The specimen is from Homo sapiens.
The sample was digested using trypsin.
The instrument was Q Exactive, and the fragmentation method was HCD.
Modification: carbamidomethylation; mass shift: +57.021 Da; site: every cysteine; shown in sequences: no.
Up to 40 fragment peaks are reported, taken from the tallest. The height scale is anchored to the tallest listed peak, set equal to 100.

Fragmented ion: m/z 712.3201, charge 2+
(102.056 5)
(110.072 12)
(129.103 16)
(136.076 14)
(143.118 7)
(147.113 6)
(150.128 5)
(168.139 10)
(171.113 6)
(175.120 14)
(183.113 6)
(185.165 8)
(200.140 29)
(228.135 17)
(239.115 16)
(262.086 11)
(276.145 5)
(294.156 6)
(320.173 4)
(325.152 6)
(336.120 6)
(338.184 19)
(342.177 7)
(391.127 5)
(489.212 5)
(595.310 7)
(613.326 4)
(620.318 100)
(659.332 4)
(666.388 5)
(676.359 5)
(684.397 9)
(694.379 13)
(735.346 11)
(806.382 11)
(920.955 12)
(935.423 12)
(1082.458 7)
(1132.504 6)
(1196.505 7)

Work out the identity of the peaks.
m/z 175.120: y1
m/z 338.184: y2
m/z 620.318: y5
m/z 735.346: y6
m/z 806.382: y7
m/z 935.423: y8
m/z 1082.458: y9
m/z 1196.505: y10
m/z 228.135: b2
m/z 342.177: b3
m/z 489.212: b4
m/z 320.173: y2-H2O
m/z 1132.504: y10-CH4SO
m/z 325.152: b3-NH3
m/z 200.140: a2
m/z 262.086: NM(+15.99) internal
m/z 391.127: NM(+15.99)E internal
m/z 102.056: immonium E
m/z 136.076: immonium Y

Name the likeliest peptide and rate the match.
NLNM(+15.99)EADPGQYR
Confidence in the match: 0.99
Could also be: n/a